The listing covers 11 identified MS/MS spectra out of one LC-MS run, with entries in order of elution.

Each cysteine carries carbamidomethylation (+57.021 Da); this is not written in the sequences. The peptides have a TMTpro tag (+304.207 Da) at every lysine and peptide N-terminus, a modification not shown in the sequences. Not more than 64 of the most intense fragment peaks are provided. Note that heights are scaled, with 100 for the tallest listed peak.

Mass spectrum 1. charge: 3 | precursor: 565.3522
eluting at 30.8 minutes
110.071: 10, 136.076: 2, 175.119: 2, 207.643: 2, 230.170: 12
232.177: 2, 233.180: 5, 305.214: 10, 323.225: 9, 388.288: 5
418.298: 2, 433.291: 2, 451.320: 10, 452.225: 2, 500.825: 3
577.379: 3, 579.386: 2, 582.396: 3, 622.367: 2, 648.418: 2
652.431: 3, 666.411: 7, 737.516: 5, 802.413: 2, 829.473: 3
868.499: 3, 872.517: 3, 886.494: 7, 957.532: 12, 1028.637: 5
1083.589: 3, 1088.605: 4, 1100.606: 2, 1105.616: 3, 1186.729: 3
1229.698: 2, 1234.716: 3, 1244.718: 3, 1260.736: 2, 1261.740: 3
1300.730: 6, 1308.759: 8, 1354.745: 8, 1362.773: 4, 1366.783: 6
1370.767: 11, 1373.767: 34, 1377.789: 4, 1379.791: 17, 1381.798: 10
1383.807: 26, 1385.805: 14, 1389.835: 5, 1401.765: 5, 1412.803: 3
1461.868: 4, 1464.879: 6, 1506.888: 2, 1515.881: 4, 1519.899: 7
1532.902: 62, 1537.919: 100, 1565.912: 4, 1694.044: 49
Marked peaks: 136.076 immonium Y | 305.214 intact tag | 433.291 b3++ | 451.320 y1+ | 622.367 b6++ | 666.411 y3+ | 737.516 b1+ | 829.473 y4+ | 886.494 y5+ | 957.532 y6+ | 1028.637 b4+ | 1694.044 p+
Proposed peptides:
1. KAGYTNK, probability 0.90
Modified residues: only the fixed ones
Chemical formula: C58[13C]21H131N13[15N]6O20
Explained intensity: 20%
From protein: N-acetylgalactosamine-6-sulfatase (Galns, Q32KJ6)

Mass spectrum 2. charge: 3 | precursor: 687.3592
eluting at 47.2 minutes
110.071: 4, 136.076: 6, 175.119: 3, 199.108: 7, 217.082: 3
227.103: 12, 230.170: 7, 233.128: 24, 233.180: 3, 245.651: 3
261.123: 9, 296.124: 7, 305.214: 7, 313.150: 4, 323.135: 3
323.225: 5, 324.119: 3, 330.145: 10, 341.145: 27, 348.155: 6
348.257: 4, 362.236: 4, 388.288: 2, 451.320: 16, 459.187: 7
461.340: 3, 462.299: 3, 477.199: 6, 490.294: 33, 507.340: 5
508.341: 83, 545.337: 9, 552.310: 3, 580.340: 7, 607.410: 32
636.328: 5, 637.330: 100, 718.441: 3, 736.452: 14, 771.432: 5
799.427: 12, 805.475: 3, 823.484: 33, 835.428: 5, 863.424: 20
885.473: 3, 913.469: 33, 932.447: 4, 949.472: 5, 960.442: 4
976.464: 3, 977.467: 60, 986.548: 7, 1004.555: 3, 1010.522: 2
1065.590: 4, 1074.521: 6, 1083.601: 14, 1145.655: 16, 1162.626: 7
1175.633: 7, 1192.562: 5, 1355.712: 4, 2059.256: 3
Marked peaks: 136.076 immonium Y | 199.108 PE-CO internal | 217.082 SE internal | 227.103 PE internal | 233.128 PY-CO internal | 261.123 PY internal | 305.214 intact tag | 323.135 PEN-H2O internal | 330.145 PYS-H2O internal | 341.145 PEN internal | 348.155 PYS internal | 362.236 b1+ | 451.320 y1+ | 462.299 a2+ | 477.199 PYSE internal | 490.294 b2+ | 508.341 y2+ | 607.410 y3+ | 637.330 b3+ | 718.441 y4-H2O+ | 736.452 y4+ | 799.427 b5-CH4SO+ | 805.475 y5-H2O+ | 823.484 y5+ | 835.428 a5+ | 863.424 b5+ | 913.469 b6-CH4SO+ | 949.472 a6+ | 960.442 b6-NH3+ | 977.467 b6+ | 986.548 y6+ | 1010.522 b7-CH4SO+ | 1065.590 y7-H2O+ | 1074.521 b7+ | 1083.601 y7+
Proposed peptides:
1. GQM[+15.9949]PENPYSEVGK, probability 0.99
Modified residues: oxidation on M3
Chemical formula: C77[13C]14H144N18[15N]4O29S
Explained intensity: 81%

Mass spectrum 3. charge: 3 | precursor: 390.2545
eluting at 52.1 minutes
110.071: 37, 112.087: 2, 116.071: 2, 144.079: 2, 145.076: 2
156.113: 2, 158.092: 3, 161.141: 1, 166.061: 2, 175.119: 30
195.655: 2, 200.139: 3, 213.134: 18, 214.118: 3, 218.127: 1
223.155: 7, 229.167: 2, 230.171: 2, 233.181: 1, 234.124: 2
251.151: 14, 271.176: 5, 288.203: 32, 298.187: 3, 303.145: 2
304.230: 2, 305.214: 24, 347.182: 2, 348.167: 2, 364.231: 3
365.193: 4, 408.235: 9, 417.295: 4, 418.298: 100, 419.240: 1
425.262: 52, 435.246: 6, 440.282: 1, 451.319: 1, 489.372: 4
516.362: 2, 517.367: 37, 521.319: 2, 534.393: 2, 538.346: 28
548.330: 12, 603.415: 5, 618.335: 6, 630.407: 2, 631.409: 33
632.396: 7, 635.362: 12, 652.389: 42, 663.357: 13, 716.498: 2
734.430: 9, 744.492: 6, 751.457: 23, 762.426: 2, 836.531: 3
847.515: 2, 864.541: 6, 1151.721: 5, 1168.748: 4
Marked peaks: 110.071 immonium H | 112.087 immonium R-NH3 | 158.092 y1-NH3+ | 175.119 y1+ | 213.134 y3++ | 214.118 VN internal | 223.155 LH-CO internal | 251.151 LH internal | 271.176 y2-NH3+ | 288.203 y2+ | 305.214 intact tag | 364.231 LHL internal | 365.193 NLH internal | 408.235 y3-NH3+ | 418.298 b1+ | 425.262 y3+ | 489.372 a2+ | 517.367 b2+ | 521.319 y4-NH3+ | 538.346 y4+ | 603.415 a3+ | 631.409 b3+ | 635.362 y5-NH3+ | 652.389 y5+ | 716.498 a4+ | 734.430 y6-NH3+ | 744.492 b4+ | 751.457 y6+ | 1168.748 p+
Proposed peptides:
1. LVNLHLR, probability 0.99
Modified residues: only the fixed ones
Chemical formula: C47[13C]7H94N14[15N]2O12
Explained intensity: 83%

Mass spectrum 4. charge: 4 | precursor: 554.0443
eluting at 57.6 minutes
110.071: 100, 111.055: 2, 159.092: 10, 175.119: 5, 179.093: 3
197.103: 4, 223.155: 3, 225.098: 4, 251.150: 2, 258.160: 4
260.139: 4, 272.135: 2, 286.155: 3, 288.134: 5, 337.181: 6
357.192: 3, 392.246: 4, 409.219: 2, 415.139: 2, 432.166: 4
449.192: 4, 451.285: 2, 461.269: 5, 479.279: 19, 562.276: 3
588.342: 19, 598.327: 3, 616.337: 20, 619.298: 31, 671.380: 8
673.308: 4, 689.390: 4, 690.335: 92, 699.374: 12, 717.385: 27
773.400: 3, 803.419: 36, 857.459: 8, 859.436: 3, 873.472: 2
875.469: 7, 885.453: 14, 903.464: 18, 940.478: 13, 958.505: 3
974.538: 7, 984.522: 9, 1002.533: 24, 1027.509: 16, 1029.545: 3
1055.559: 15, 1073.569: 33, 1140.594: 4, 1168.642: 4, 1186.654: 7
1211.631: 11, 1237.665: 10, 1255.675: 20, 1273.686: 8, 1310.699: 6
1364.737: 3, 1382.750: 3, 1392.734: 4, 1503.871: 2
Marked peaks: 110.071 immonium H | 159.092 immonium W | 175.119 y1+ | 223.155 HI-CO internal | 225.098 y3++ | 251.150 HI internal | 258.160 WV-CO internal | 260.139 TW-CO internal | 272.135 y2-NH3+ | 286.155 WV internal | 288.134 TW internal | 357.192 WVA internal | 392.246 b1+ | 409.219 ALSH internal | 432.166 y3-NH3+ | 449.192 y3+ | 451.285 a2+ | 461.269 b2-H2O+ | 479.279 b2+ | 562.276 y4+ | 588.342 a3+ | 598.327 b3-H2O+ | 616.337 b3+ | 619.298 y5+ | 673.308 y6-NH3+ | 689.390 a4+ | 690.335 y6+ | 699.374 b4-H2O+ | 717.385 b4+ | 803.419 y7+ | 859.436 y15-NH3++ | 875.469 a5+ | 885.453 b5-H2O+ | 903.464 b5+ | 940.478 y8+ | 974.538 a6+ | 984.522 b6-H2O+ | 1002.533 b6+ | 1027.509 y9+ | 1055.559 b7-H2O+ | 1073.569 b7+ | 1140.594 y10+ | 1168.642 b8-H2O+ | 1186.654 b8+ | 1211.631 y11+ | 1255.675 b9-H2O+ | 1273.686 b9+ | 1310.699 y12+ | 1392.734 b10-H2O+
Proposed peptides:
1. SSHTWVALSHIAGLCNR, probability 0.99
Modified residues: only the fixed ones
Chemical formula: C90[13C]7H154N28[15N]2O27S
Explained intensity: 91%
From protein: Sodium/potassium-transporting ATPase subunit alpha-3 (Atp1a3, P06687)

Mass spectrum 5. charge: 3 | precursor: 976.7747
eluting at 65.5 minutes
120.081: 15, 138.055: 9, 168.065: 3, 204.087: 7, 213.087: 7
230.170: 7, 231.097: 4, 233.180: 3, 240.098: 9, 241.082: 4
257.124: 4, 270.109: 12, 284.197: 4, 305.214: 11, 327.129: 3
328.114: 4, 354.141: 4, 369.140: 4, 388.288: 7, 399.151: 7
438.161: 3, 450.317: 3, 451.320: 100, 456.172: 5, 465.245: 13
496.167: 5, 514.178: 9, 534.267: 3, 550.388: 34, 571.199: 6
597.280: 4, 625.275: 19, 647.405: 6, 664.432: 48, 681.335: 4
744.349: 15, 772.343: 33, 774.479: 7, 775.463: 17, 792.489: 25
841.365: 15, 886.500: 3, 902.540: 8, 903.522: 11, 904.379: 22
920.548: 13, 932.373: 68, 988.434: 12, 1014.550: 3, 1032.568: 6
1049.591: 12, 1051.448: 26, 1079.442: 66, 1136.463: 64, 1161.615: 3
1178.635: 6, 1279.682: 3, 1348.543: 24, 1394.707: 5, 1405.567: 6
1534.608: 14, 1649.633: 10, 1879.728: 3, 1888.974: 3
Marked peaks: 120.081 immonium F | 213.087 PD internal | 231.097 TE internal | 257.124 QQ internal | 270.109 GPD internal | 305.214 intact tag | 327.129 GPDG internal | 399.151 PDGE internal | 451.320 y1+ | 465.245 b1+ | 514.178 PDGED internal | 550.388 y2+ | 597.280 a2+ | 625.275 b2+ | 647.405 y3-NH3+ | 664.432 y3+ | 744.349 a3+ | 772.343 b3+ | 774.479 y4-H2O+ | 775.463 y4-NH3+ | 792.489 y4+ | 903.522 y5-NH3+ | 904.379 a4+ | 920.548 y5+ | 932.373 b4+ | 1032.568 y6-NH3+ | 1049.591 y6+ | 1051.448 a5+ | 1079.442 b5+ | 1136.463 b6+ | 1161.615 y7-NH3+ | 1178.635 y7+ | 1279.682 y8+ | 1348.543 b8+ | 1394.707 y9+ | 1405.567 b9+ | 1534.608 b10+ | 1649.633 b11+ | 1879.728 b13+
Proposed peptides:
1. CCFCFGPDGEDTEEQQNVK, probability 0.99
Modified residues: only the fixed ones
Chemical formula: C110[13C]14H188N28[15N]4O43S3
Explained intensity: 85%
From protein: Serine incorporator 5 (Serinc5, Q63175)

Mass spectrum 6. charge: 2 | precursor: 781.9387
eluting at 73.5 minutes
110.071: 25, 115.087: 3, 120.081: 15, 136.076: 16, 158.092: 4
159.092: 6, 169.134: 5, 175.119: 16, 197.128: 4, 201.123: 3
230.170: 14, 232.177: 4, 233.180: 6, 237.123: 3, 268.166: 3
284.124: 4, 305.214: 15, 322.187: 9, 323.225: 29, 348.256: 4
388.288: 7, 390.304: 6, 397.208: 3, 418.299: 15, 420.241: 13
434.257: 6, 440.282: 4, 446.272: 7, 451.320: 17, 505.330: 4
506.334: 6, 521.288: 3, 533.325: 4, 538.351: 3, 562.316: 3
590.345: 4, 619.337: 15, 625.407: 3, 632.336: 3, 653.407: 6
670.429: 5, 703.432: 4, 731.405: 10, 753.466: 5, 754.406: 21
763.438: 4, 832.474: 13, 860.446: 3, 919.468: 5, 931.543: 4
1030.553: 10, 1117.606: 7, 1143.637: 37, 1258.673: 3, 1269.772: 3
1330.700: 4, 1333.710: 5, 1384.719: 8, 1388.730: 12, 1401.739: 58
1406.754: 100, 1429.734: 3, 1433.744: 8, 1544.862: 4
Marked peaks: 158.092 y1-NH3+ | 175.119 y1+ | 305.214 intact tag | 420.241 b1+ | 446.272 y4+ | 505.330 a2+ | 533.325 b2+ | 590.345 b3+ | 632.336 y6+ | 703.432 b4+ | 731.405 y7+ | 832.474 b5+ | 860.446 y8+ | 931.543 b6+ | 1030.553 y10+ | 1117.606 b8+ | 1143.637 y11+
Proposed peptides:
1. DLGLEVGELSAR, probability 0.99
Modified residues: only the fixed ones
Chemical formula: C61[13C]7H116N16[15N]2O23
Explained intensity: 24%
From protein: RCG49392 (Pcdhb19, A6J375)

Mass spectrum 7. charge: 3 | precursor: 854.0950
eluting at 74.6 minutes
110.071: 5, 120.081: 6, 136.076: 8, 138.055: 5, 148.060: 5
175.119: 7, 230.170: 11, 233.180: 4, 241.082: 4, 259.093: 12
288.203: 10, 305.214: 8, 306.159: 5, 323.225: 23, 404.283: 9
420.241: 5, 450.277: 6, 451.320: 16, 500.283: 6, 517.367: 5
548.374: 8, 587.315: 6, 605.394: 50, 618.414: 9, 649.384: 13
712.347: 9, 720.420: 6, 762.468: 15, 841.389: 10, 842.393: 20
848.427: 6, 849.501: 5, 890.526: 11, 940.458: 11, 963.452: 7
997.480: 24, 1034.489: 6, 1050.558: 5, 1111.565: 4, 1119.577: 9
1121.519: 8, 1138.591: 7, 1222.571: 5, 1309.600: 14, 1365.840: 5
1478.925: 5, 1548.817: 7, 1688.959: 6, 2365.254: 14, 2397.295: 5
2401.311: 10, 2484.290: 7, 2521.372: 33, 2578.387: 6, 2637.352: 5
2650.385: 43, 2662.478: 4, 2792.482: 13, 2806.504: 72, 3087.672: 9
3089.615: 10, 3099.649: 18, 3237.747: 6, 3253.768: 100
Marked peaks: 120.081 immonium F | 175.119 y1+ | 288.203 y2+ | 305.214 intact tag | 500.283 y4+ | 587.315 y5+ | 649.384 b4+ | 762.468 b5+ | 848.427 y7+ | 849.501 b6+ | 963.452 y8+ | 1034.489 y9+ | 1121.519 y10+ | 1138.591 b9+ | 1222.571 y11+ | 1309.600 y12+
Proposed peptides:
1. SVSAISSDSISTSADNFSPDLR, probability 0.90
Modified residues: only the fixed ones
Chemical formula: C101[13C]7H175N27[15N]2O42
Explained intensity: 16%
From protein: Phosphatidylinositol-3,5-bisphosphate 3-phosphatase MTMR2 (Mtmr2, A6JN73)

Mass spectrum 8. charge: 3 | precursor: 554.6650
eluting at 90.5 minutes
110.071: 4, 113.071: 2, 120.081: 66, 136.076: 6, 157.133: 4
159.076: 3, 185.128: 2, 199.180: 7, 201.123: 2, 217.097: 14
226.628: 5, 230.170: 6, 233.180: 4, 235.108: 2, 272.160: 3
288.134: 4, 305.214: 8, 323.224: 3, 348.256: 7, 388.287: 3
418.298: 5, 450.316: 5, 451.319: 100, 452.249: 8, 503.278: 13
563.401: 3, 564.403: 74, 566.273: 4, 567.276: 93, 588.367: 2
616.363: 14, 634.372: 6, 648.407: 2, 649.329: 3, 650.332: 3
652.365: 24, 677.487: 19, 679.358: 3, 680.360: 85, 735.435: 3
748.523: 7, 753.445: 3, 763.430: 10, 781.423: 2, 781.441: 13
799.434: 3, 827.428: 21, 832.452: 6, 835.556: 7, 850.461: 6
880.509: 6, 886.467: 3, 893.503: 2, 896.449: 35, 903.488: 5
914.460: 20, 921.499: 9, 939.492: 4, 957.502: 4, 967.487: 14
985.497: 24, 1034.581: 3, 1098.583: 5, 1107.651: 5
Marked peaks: 120.081 immonium F | 157.133 AL-CO internal | 159.076 SA internal | 185.128 AL internal | 217.097 FS-H2O internal | 235.108 FS internal | 272.160 SAL internal | 305.214 intact tag | 451.319 y1+ | 452.249 b1+ | 503.278 b2-CH4SO+ | 564.403 y2+ | 567.276 b2+ | 616.363 b3-CH4SO+ | 652.365 a3+ | 677.487 y3+ | 680.360 b3+ | 748.523 y4+ | 763.430 b4-CH4SO+ | 799.434 a4+ | 827.428 b4+ | 835.556 y5+ | 850.461 b5-CH4SO+ | 886.467 a5+ | 896.449 b5-H2O+ | 914.460 b5+ | 921.499 b6-CH4SO+ | 957.502 a6+ | 967.487 b6-H2O+ | 985.497 b6+ | 1034.581 b7-CH4SO+ | 1098.583 b7+
Proposed peptides:
1. M[+15.9949]DLFSALIK, probability 0.99
Modified residues: oxidation on M1
Chemical formula: C64[13C]14H130N12[15N]4O20S
Explained intensity: 83%
From protein: (E3-independent) E2 ubiquitin-conjugating enzyme (Ube2o, A0A8I6A0W6)

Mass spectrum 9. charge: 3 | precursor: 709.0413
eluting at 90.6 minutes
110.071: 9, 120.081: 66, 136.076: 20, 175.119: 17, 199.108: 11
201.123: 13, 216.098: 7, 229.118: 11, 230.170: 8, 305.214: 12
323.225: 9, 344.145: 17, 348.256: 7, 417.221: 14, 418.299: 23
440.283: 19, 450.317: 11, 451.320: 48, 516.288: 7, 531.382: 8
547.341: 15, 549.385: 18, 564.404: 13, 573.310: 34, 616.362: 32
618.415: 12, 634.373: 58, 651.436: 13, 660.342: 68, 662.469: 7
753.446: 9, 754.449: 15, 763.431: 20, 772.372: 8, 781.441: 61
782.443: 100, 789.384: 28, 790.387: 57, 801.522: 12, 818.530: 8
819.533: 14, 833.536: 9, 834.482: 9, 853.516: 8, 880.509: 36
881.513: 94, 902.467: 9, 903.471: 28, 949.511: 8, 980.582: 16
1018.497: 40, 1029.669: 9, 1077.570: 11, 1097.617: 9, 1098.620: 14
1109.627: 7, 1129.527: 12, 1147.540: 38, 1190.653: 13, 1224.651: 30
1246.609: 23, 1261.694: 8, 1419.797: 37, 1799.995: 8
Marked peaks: 120.081 immonium F | 175.119 y1+ | 305.214 intact tag | 344.145 VED internal | 417.221 y3+ | 418.299 b1+ | 516.288 y4+ | 547.341 b2+ | 573.310 y5+ | 616.362 b3-H2O+ | 634.373 b3+ | 660.342 y6+ | 753.446 a4+ | 763.431 b4-H2O+ | 781.441 b4+ | 789.384 y7+ | 880.509 b5+ | 902.467 y8+
Proposed peptides:
1. IESFVVEDIESGVQNR, probability 0.99
Modified residues: only the fixed ones
Chemical formula: C86[13C]7H150N22[15N]2O32
Explained intensity: 37%
From protein: RNA helicase (Rig1, A0A8I6GKW7)

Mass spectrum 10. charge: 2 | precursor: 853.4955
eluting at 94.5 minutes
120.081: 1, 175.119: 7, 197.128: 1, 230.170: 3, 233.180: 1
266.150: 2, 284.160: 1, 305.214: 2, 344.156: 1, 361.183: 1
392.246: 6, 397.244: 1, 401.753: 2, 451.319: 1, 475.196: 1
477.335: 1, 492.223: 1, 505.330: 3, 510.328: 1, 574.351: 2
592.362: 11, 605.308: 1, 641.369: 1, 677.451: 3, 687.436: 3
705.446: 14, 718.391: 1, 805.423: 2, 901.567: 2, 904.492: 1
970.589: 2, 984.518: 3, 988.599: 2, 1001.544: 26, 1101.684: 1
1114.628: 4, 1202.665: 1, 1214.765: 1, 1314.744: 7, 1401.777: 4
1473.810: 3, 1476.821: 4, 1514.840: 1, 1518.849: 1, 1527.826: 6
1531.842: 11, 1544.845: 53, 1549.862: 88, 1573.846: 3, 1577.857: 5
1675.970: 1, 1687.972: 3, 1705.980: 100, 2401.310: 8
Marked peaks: 175.119 y1+ | 266.150 PVS-H2O internal | 284.160 PVS internal | 305.214 intact tag | 344.156 y3-NH3+ | 361.183 y3+ | 392.246 b1+ | 397.244 SIPV internal | 475.196 y4-NH3+ | 477.335 a2+ | 492.223 y4+ | 505.330 b2+ | 510.328 PVSLL internal | 574.351 b3-H2O+ | 592.362 b3+ | 605.308 y5+ | 641.369 PVSLLM internal | 677.451 a4+ | 687.436 b4-H2O+ | 705.446 b4+ | 718.391 y6+ | 805.423 y7+ | 901.567 b6+ | 904.492 y8+ | 970.589 b7-H2O+ | 984.518 y9-NH3+ | 988.599 b7+ | 1001.544 y9+ | 1101.684 b8+ | 1114.628 y10+ | 1214.765 b9+ | 1314.744 y12+ | 1705.980 p+
Proposed peptides:
1. SLSIPVSLLMGER, probability 0.99
Modified residues: only the fixed ones
Chemical formula: C69[13C]7H133N17[15N]2O22S
Explained intensity: 52%
From protein: Lysosomal alpha-glucosidase (Gaa, Q6P7A9)

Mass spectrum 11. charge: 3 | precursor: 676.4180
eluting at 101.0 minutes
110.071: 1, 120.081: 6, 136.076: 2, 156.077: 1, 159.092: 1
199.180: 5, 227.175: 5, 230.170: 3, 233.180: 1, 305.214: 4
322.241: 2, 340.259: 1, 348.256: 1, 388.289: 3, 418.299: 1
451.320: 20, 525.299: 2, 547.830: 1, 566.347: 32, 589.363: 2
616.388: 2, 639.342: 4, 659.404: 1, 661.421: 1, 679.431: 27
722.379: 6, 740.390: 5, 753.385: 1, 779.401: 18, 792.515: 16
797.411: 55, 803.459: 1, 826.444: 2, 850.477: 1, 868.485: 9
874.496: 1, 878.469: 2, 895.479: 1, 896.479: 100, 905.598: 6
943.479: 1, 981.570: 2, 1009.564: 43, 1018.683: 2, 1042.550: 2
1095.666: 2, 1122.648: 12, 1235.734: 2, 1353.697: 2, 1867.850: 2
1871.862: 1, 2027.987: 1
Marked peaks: 136.076 immonium Y | 199.180 IL-CO internal | 227.175 IL internal | 305.214 intact tag | 340.259 ILL internal | 451.320 y1+ | 525.299 b2+ | 566.347 y2+ | 639.342 b3+ | 661.421 y3-H2O+ | 679.431 y3+ | 722.379 b4-H2O+ | 740.390 b4+ | 779.401 b5-H2O+ | 792.515 y4+ | 797.411 b5+ | 868.485 a6+ | 878.469 b6-H2O+ | 896.479 b6+ | 905.598 y5+ | 981.570 a7+ | 1009.564 b7+ | 1018.683 y6+ | 1122.648 b8+ | 1235.734 b9+
Proposed peptides:
1. GYNTGVILLLLDK, probability 0.99
Modified residues: only the fixed ones
Chemical formula: C82[13C]14H161N17[15N]4O25
Explained intensity: 89%
From protein: LARGE xylosyl- and glucuronyltransferase 1 (Large1, A0A0G2K618)

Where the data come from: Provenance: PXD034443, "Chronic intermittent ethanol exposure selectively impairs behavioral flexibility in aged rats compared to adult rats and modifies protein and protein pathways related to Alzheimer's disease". This sample is of Rattus norvegicus origin. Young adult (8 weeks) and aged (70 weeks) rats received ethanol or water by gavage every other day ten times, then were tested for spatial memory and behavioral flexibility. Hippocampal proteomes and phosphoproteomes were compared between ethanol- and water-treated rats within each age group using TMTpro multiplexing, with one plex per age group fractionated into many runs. Recorded for this sample: material: hippocampus; time: young adult (8 weeks old at start); tmt mix: ethanol gavage and water gavage rats; fraction: 18. The enzyme used for digestion was trypsin. Run on Q Exactive HF.